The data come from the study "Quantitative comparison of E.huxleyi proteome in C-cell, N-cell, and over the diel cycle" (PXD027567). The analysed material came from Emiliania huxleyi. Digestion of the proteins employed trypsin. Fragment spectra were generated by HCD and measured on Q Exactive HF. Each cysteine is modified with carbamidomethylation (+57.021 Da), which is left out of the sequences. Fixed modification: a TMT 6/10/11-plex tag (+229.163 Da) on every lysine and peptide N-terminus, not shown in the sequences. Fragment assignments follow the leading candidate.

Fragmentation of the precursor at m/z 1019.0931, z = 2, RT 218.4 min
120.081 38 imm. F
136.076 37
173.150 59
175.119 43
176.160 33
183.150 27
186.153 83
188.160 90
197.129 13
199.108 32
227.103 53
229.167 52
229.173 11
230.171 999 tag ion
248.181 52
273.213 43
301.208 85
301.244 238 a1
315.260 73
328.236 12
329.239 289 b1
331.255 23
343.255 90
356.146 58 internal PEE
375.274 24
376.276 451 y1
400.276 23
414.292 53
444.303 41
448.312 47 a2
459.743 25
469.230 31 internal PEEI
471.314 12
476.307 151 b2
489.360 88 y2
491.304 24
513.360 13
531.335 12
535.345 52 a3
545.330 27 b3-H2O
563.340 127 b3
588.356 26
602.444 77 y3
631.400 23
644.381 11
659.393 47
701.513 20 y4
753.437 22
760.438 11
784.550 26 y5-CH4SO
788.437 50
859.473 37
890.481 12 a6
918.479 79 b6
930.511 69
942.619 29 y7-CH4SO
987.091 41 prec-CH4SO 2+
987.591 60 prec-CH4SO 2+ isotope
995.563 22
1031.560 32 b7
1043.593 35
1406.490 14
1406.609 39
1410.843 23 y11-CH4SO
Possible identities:
* VFSPEEISAM[+15.9949]VLIK (confident)
Mods: oxidation on M10
Calculated mass: 2036.1633 Da
Precursor error: +4.1 ppm
Intensity explained: 66%